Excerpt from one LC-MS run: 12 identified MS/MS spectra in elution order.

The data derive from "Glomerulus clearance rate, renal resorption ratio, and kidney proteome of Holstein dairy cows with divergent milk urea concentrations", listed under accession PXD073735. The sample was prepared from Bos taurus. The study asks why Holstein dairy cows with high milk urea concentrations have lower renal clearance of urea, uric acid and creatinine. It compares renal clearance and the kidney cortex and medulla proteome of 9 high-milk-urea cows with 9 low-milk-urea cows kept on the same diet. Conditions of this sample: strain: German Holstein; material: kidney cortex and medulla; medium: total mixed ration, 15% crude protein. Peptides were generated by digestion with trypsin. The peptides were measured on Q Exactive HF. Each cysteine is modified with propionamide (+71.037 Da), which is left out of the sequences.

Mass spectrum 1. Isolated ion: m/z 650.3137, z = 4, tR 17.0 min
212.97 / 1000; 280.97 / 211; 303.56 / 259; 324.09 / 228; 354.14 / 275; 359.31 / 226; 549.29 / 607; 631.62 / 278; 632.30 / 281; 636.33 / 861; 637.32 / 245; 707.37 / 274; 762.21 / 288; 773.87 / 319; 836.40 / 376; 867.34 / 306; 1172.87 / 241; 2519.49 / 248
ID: TDHPETGEGKPKPATSEEASSTSVR (0.90)
Mods: none
Monoisotopic mass: 2597.2205 Da
Matched intensity: 42%
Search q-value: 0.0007
Protein's organism: Bos taurus
Order not fixed by the main ion series: T1-H3, P4-E8, G9-T15, S16-E17, E18-A19, S21-R25
Labelled peaks: 354.14 -> b3, 549.29 -> y5, 636.33 -> y6, 773.87 -> b15(2+), 836.40 -> y8, 867.34 -> b8

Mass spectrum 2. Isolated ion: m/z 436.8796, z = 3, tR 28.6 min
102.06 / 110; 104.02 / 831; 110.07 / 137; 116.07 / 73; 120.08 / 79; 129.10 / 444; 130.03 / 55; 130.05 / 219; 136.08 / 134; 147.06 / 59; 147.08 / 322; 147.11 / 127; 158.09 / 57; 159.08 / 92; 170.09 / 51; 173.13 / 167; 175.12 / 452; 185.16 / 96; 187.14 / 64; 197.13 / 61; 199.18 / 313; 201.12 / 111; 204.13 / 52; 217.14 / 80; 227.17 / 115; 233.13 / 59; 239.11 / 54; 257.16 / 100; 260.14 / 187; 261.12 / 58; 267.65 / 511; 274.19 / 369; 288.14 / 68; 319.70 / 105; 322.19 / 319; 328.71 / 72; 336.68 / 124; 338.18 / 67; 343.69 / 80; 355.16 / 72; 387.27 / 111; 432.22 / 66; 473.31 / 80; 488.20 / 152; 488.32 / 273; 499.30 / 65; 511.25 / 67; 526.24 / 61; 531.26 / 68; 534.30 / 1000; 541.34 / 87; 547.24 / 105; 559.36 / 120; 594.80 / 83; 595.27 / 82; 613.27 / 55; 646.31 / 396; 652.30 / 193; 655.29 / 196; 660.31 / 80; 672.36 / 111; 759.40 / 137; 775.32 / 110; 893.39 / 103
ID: CLKDEDPYVR (0.99)
Mods: only the fixed ones
Monoisotopic mass: 1307.6180 Da
Matched intensity: 35%
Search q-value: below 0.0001
Order not fixed by the main ion series: C1-L2, P7-Y8
Labelled peaks: 102.06 -> immonium E, 136.08 -> immonium Y, 147.06 -> a1, 158.09 -> y1-17, 175.12 -> y1, 257.16 -> y2-17, 260.14 -> a2, 267.65 -> y4(2+), 274.19 -> y2, 288.14 -> b2, 488.20 -> internal-KDED, 511.25 -> y8(2+), 531.26 -> b4, 534.30 -> y4, 660.31 -> b5, 775.32 -> b6, 893.39 -> y7
Further peaks fit a co-eluting peptide: ASLHGGEPATIVR [z=3] - 159.08 -> b2, 387.27 -> y3, 488.32 -> y4, 559.36 -> y5, 652.30 -> b7

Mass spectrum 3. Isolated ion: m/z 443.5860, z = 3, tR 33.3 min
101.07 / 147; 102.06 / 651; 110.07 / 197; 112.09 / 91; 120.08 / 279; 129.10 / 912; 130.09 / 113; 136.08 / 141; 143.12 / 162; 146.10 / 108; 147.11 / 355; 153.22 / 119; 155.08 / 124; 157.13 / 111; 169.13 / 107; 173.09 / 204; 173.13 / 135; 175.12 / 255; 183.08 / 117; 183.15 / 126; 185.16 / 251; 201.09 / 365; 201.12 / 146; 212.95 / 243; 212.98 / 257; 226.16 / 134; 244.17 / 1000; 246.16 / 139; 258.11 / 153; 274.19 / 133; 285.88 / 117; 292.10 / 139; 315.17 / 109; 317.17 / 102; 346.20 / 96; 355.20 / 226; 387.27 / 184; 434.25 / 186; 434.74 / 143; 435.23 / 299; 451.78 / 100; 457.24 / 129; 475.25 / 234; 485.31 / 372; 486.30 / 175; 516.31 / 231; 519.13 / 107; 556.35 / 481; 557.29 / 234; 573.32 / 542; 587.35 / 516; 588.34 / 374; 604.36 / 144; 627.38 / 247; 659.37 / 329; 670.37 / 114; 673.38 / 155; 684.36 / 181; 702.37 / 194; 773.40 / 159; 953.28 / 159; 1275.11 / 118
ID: KLTAAAAESLEPK (0.99)
Mods: none
Monoisotopic mass: 1327.7347 Da
Matched intensity: 40%
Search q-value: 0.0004
Protein's organism: Bos taurus
Order not fixed by the main ion series: K1-A5, S9-E11
Labelled peaks: 102.06 -> immonium E, 129.10 -> y1-18, 130.09 -> y1-17, 147.11 -> y1, 226.16 -> y2-18, 244.17 -> y2, 315.17 -> internal-TAAA, 355.20 -> y3-18, 485.31 -> b5, 556.35 -> b6, 573.32 -> y5, 627.38 -> b7, 684.36 -> y6-18, 702.37 -> y6, 773.40 -> y7

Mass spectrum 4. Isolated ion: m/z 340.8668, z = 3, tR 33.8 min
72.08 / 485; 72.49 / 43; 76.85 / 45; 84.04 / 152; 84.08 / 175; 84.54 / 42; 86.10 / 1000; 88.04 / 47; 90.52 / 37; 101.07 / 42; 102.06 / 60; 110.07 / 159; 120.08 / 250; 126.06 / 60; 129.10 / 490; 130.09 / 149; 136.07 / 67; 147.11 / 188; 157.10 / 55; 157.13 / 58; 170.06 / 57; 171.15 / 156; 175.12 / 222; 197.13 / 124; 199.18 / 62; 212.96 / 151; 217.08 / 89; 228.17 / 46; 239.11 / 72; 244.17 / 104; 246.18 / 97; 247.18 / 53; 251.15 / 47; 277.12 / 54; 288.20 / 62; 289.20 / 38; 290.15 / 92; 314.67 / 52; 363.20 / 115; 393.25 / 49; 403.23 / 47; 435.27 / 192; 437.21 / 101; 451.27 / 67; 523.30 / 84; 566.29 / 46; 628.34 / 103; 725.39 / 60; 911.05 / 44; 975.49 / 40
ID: VVPPPQLDR (0.98)
Mods: none
Monoisotopic mass: 1019.5764 Da
Matched intensity: 43%
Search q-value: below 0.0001
Protein's organism: Bos taurus
Order not fixed by the main ion series: V1-P3, P5-Q6
Labelled peaks: 72.08 -> immonium V, 84.04 -> immonium Q-17, 86.10 -> immonium L/I, 88.04 -> immonium D, 101.07 -> immonium Q, 171.15 -> a2, 175.12 -> y1, 290.15 -> y2, 314.67 -> y5(2+), 363.20 -> y6(2+), 393.25 -> b4, 403.23 -> y3, 628.34 -> y5, 725.39 -> y6

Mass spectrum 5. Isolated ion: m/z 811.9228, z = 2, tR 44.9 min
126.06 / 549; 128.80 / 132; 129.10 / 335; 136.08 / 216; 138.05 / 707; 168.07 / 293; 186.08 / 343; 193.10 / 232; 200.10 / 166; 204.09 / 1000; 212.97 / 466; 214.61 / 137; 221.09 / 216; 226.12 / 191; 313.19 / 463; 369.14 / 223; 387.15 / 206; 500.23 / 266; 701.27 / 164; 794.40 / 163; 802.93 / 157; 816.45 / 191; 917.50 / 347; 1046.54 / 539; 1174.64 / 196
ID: GYLDKETSTALTAPR (0.90)
Mods: none
Monoisotopic mass: 1621.8312 Da
Matched intensity: 25%
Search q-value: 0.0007
Protein's organism: Bos taurus
Order not fixed by the main ion series: G1-Y2, L3-D4, S8-R15
Labelled peaks: 136.08 -> immonium Y, 193.10 -> a2, 221.09 -> b2, 816.45 -> y8, 917.50 -> y9, 1046.54 -> y10, 1174.64 -> y11

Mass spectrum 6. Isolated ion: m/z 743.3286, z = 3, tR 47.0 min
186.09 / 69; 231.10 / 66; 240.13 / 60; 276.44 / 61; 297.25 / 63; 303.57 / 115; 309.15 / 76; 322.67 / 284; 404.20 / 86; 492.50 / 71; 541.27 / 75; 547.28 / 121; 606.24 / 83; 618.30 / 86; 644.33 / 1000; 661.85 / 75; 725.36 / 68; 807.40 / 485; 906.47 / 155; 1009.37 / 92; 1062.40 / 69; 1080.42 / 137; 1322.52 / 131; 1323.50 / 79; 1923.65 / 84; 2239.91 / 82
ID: EEECHFYAGGQVYPGEVSR (0.90)
Mods: only the fixed ones
Monoisotopic mass: 2226.9640 Da
Matched intensity: 71%
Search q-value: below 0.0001
Protein's organism: Bos taurus
Order not fixed by the main ion series: E1-Y7, G9-Q11, G15-R19
Labelled peaks: 186.09 -> internal-GQ, 231.10 -> a2, 322.67 -> y6(2+), 404.20 -> y7(2+), 547.28 -> y5, 644.33 -> y6, 807.40 -> y7, 906.47 -> y8, 1009.37 -> b7, 1062.40 -> b8-18, 1080.42 -> b8, 1322.52 -> b11

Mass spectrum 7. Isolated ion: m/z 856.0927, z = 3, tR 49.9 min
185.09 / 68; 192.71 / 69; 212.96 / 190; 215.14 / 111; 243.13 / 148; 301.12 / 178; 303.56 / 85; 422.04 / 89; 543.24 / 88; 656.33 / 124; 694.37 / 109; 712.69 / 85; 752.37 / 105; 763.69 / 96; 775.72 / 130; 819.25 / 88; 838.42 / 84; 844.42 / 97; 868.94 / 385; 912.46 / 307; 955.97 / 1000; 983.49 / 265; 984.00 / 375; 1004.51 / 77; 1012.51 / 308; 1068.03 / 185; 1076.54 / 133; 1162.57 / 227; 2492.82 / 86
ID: LEGDQISSPHDVLAEYQQRPQR (0.90)
Mods: none
Monoisotopic mass: 2565.2572 Da
Matched intensity: 64%
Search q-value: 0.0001
Protein's organism: Bos taurus
Order not fixed by the main ion series: L1-E2, G3-D4, P9-D11, V12-R22
Labelled peaks: 185.09 -> internal-SP, 215.14 -> a2, 243.13 -> b2, 301.12 -> internal-GDQ, 543.24 -> b5, 656.33 -> b6, 694.37 -> y11(2+), 868.94 -> y14(2+), 912.46 -> y15(2+), 955.97 -> y16(2+), 1012.51 -> y17(2+), 1068.03 -> y18-17(2+), 1076.54 -> y18(2+), 1162.57 -> y20(2+)

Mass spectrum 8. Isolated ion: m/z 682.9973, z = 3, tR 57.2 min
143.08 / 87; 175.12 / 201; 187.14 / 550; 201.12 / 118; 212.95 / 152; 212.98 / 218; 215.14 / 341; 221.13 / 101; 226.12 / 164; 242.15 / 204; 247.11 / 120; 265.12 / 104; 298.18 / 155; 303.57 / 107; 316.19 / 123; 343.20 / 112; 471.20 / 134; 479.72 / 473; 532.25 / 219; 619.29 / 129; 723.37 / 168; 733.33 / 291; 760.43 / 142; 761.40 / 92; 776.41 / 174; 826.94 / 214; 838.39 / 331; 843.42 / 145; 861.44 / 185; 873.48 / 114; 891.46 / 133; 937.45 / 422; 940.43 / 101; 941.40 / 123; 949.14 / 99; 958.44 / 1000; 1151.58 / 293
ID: IQTVSFAGGPMPQNSPMER (0.90)
Mods: none
Monoisotopic mass: 2045.9663 Da
Matched intensity: 46%
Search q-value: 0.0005
Order not fixed by the main ion series: I1-Q2, V4-G9, P10-M11, P12-Q13, P16-E18
Labelled peaks: 175.12 -> y1, 201.12 -> internal-TV, 226.12 -> internal-PQ, 242.15 -> b2, 343.20 -> b3, 471.20 -> y8-17(2+), 479.72 -> y8(2+), 532.25 -> y4, 619.29 -> y5, 733.33 -> y6, 843.42 -> b9-18, 861.44 -> b9, 940.43 -> y8-18, 941.40 -> y8-17, 958.44 -> y8

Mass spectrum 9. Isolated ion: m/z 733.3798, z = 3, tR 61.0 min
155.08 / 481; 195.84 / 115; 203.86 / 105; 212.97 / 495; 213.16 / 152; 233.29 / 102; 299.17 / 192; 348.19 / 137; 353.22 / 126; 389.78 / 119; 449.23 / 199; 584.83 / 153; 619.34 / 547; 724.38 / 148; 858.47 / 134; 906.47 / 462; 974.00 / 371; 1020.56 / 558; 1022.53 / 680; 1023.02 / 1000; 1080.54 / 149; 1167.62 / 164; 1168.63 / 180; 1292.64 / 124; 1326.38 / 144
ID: GPPPARPEYDLVCIGLTGSGK (0.90)
Mods: only the fixed ones
Monoisotopic mass: 2197.1201 Da
Matched intensity: 45%
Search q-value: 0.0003
Protein's organism: Bos taurus
Order not fixed by the main ion series: G1-P2, P4-V12, C13-I14, G15-L16, G18-K21
Labelled peaks: 155.08 -> b2, 213.16 -> internal-LV, 348.19 -> y4, 449.23 -> y5, 619.34 -> y7, 906.47 -> y9, 974.00 -> y18(2+), 1022.53 -> y19(2+), 1292.64 -> b12

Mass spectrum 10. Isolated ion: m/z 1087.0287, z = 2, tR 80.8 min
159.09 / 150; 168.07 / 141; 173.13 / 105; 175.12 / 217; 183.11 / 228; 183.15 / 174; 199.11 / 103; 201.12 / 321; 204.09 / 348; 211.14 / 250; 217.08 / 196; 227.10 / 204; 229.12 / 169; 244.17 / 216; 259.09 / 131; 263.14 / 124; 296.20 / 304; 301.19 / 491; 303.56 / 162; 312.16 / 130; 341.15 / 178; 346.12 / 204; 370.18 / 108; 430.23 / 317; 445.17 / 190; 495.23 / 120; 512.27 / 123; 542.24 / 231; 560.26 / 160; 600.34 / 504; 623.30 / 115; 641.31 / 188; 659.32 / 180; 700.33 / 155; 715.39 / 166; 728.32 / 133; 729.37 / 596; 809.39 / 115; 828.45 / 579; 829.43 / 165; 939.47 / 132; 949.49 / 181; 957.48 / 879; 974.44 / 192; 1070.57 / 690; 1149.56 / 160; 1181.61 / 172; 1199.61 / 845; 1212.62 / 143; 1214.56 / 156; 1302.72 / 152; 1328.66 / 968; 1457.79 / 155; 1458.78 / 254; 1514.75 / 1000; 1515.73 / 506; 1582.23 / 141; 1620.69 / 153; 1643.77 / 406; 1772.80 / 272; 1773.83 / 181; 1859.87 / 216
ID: VTLSEEWEELEVEGLEGPK (0.99)
Mods: none
Monoisotopic mass: 2172.0474 Da
Matched intensity: 65%
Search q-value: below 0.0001
Protein's organism: Bos taurus
Order not fixed by the main ion series: V1-T2, G14-L15, P18-K19
Labelled peaks: 159.09 -> immonium W, 173.13 -> a2, 183.11 -> b2-18, 201.12 -> b2, 217.08 -> internal-SE, 229.12 -> internal-EV, 244.17 -> y2, 259.09 -> internal-EE, 296.20 -> b3-18, 301.19 -> y3, 346.12 -> internal-SEE, 430.23 -> y4, 512.27 -> b5-18, 600.34 -> y6, 641.31 -> b6-18, 659.32 -> b6, 729.37 -> y7, 828.45 -> y8, 939.47 -> y9-18, 957.48 -> y9, 974.44 -> b8, 1070.57 -> y10, 1181.61 -> y11-18, 1199.61 -> y11, 1328.66 -> y12, 1514.75 -> y13, 1643.77 -> y14, 1772.80 -> y15, 1859.87 -> y16

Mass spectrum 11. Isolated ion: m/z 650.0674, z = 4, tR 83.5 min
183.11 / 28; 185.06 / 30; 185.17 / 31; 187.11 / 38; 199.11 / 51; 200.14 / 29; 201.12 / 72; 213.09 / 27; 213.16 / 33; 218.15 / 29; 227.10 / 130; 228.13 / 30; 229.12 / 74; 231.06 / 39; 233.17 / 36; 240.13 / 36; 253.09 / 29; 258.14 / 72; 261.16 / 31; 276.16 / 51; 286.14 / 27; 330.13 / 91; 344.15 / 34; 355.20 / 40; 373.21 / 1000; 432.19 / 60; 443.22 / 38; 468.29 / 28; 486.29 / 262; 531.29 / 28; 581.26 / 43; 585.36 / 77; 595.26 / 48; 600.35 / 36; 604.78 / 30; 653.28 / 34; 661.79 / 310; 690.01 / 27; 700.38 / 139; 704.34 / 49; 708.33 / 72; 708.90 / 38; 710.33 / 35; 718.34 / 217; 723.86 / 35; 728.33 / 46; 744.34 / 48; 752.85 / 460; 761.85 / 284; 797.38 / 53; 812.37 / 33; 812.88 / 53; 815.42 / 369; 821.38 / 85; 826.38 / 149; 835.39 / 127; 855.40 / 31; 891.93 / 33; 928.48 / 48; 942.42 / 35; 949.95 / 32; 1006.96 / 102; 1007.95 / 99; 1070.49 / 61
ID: KGMDYLFSQHDLSFLDDVIPEK (0.99)
Mods: none
Monoisotopic mass: 2596.2519 Da
Matched intensity: 83%
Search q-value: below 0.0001
Protein's organism: Bos taurus
Order not fixed by the main ion series: K1-D4, H10-D11, E21-K22
Labelled peaks: 183.11 -> internal-LS-18, 185.17 -> internal-VI-28, 187.11 -> y3(2+), 199.11 -> internal-PE-28, 201.12 -> internal-LS, 213.16 -> internal-VI, 227.10 -> internal-PE, 229.12 -> internal-DL, 231.06 -> internal-DD, 233.17 -> internal-LF-28, 253.09 -> internal-HD, 258.14 -> y2-18, 261.16 -> internal-LF, 276.16 -> y2, 330.13 -> internal-DDV, 344.15 -> internal-LDD, 355.20 -> y3-18, 373.21 -> y3, 432.19 -> b4, 443.22 -> internal-LDDV, 468.29 -> y4-18, 486.29 -> y4, 585.36 -> y5, 595.26 -> b5, 653.28 -> b11-17(2+), 661.79 -> b11(2+), 700.38 -> y6, 708.33 -> b6, 718.34 -> b12(2+), 752.85 -> b13-18(2+), 761.85 -> b13(2+), 815.42 -> y7, 826.38 -> b14-18(2+), 835.39 -> b14(2+), 855.40 -> b7, 891.93 -> b15(2+), 928.48 -> y8, 942.42 -> b8, 1006.96 -> b17(2+), 1070.49 -> b9

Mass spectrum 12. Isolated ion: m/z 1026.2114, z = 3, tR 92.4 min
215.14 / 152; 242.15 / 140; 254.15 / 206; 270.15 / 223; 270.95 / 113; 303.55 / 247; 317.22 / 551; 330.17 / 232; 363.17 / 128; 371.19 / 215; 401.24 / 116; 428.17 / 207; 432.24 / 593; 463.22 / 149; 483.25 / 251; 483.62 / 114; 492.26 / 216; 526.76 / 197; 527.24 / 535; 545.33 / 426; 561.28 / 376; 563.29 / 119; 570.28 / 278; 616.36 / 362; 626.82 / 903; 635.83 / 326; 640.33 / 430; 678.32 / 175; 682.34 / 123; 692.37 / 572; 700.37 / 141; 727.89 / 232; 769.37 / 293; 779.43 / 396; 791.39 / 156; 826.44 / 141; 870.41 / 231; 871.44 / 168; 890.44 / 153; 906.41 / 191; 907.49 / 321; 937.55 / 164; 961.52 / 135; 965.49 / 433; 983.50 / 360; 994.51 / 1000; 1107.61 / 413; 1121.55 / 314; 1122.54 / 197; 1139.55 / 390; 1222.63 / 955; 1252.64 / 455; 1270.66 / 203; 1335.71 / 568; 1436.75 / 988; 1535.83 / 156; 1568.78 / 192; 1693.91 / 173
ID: SPENVIETISSLLASVTLDLSQYALDIGK (0.98)
Mods: none
Monoisotopic mass: 3075.6227 Da
Matched intensity: 62%
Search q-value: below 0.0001
Protein's organism: Bos taurus
Order not fixed by the main ion series: S1-N4, S10-L12, A14-S15, I27-K29
Labelled peaks: 215.14 -> internal-TI, 317.22 -> y3, 330.17 -> internal-TLD, 363.17 -> internal-QYA, 401.24 -> internal-ISSL, 428.17 -> b4, 432.24 -> y4, 463.22 -> internal-YALD, 527.24 -> b5, 545.33 -> y5, 616.36 -> y6, 640.33 -> b6, 682.34 -> internal-PENVIE, 769.37 -> b7, 779.43 -> y7, 870.41 -> b8, 907.49 -> y8, 965.49 -> b9-18, 983.50 -> b9, 994.51 -> y9, 1107.61 -> y10, 1139.55 -> b11-18, 1222.63 -> y11, 1252.64 -> b12-18, 1270.66 -> b12, 1335.71 -> y12, 1436.75 -> y13, 1535.83 -> y14, 1693.91 -> y16